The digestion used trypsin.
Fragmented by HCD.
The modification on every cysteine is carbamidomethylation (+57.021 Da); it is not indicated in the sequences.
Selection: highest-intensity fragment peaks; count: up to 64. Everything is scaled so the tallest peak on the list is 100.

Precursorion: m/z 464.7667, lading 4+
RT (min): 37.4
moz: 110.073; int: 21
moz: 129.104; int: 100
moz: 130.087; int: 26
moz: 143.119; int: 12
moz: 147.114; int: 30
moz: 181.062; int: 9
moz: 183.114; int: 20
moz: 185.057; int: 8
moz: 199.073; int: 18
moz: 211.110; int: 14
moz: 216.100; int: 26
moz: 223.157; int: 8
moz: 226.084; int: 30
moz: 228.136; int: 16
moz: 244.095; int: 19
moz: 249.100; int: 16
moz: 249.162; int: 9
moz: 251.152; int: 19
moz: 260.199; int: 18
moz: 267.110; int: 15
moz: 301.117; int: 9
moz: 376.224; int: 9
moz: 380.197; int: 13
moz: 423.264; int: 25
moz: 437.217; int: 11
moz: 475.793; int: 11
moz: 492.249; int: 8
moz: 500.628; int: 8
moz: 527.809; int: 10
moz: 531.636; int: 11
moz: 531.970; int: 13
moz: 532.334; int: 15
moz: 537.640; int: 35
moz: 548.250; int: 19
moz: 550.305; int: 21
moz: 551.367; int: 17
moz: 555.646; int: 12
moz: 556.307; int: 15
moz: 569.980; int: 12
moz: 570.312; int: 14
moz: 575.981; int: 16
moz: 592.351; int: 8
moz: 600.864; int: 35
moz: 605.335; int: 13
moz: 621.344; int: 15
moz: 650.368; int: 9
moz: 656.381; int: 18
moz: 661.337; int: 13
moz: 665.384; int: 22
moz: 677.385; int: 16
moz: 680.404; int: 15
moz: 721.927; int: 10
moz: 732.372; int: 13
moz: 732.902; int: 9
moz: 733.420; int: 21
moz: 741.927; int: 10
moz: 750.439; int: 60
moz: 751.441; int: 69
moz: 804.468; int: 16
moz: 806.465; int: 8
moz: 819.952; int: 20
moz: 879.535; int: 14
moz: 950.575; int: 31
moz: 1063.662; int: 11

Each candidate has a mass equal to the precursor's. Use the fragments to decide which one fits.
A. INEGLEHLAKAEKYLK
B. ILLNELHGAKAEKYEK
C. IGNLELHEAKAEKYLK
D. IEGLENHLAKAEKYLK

A; INEGLEHLAKAEKYLK. Series b and y, matched ions: 18 for A, 1 for B, 11 for C and 13 for D.

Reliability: 99%
Peaks accounted for: {"imm(H)": 110.07, "y1-H2O+": 129.10, "y1-NH3+": 130.09, "y1+": 147.11, "b2-NH3+": 211.11, "int. NE-CO": 216.10, "int. NE-H2O": 226.08, "b2+": 228.14, "int. NE": 244.10, "int. EH-H2O": 249.10, "y6+++": 251.15, "y2+": 260.20, "int. EH": 267.11, "int. NEG": 301.12, "y6++": 376.22, "int. LEH": 380.20, "y3+": 423.26, "int. GLEH": 437.22, "y8++": 475.79, "int. AEKY": 492.25, "y13+++": 500.63, "y9++": 532.33, "y10-NH3++": 592.35, "y10++": 600.86, "y11-H2O++": 656.38, "y11++": 665.38, "y5+": 680.40, "y12++": 721.93, "y13-NH3++": 741.93, "y13++": 750.44, "y6+": 751.44, "y7+": 879.54, "y8+": 950.58, "y9+": 1063.66}